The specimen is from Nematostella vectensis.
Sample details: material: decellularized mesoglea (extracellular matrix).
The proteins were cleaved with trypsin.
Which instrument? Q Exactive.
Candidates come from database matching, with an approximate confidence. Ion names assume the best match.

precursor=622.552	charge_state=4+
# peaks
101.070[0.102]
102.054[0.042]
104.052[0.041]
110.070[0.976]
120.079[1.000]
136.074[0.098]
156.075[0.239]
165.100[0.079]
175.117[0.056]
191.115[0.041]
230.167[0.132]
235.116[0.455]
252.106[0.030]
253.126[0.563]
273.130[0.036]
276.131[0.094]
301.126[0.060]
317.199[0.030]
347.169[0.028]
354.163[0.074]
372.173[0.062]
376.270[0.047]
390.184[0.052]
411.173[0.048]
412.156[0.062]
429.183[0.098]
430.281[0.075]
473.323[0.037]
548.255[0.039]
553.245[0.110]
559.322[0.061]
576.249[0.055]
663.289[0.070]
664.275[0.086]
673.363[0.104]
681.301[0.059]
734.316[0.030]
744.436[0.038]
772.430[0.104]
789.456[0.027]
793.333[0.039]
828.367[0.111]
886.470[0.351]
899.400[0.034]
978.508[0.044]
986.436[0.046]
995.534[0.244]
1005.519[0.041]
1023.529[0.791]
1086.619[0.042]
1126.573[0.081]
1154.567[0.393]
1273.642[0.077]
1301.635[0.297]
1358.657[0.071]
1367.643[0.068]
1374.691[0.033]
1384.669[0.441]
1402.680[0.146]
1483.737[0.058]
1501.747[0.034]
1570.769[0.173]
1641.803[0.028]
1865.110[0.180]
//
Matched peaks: 156.08 [y1 +H]; 253.13 [y2 +P]; 390.18 [y3 +H]; 553.25 [y4 +Y]; 681.30 [y5 +Q]; 828.37 [y6 +F]; 899.40 [y7 +A]; 986.44 [y8 +S]; 317.20 [b1 +[TMT6plex]-S]; 430.28 [b2 +I]; 559.32 [b3 +E]; 673.36 [b5 +GG]; 772.43 [b6 +V]; 886.47 [b7 +N]; 1023.53 [b8 +H]; 1154.57 [b9 +M]; 1301.64 [b10 +F]; 1402.68 [b11 +T]; 1501.75 [b12 +V]; 235.12 [y2-H2O]; 372.17 [y3-H2O]; 664.28 [y5-NH3]; 1005.52 [b8-H2O]; 1384.67 [b11-H2O]; 1483.74 [b12-H2O]; 1570.77 [b13-H2O]; 1641.80 [b14-H2O]; 744.44 [a6]; 995.53 [a8]; 1126.57 [a9]; 1273.64 [a10]; 1374.69 [a11]; 252.11 [internal NH]; 273.13 [internal YH-CO]; 276.13 [internal FQ]; 301.13 [internal YH]; 347.17 [internal AFQ]; 429.18 [internal QYH]; 576.25 [internal FQYH]; 101.07 [Q immonium]; 102.05 [E immonium]; 104.05 [M immonium]; 110.07 [H immonium]; 120.08 [F immonium]; 136.07 [Y immonium]; 230.17 [whole tag]
Peptide: [TMT6plex]-SIEGGVNHMFTVSAFQYHPH (99%)
Modifications: a TMT 6/10/11-plex tag on the N-terminus | Calculated monoisotopic mass: 2486.2004 Da | Cleavages seen: 18 of 19 | Protein: Glucosamine-6-phosphate isomerase (NEMVEDRAFT_v1g180131, A7RND1) | Protein's organism: Nematostella vectensis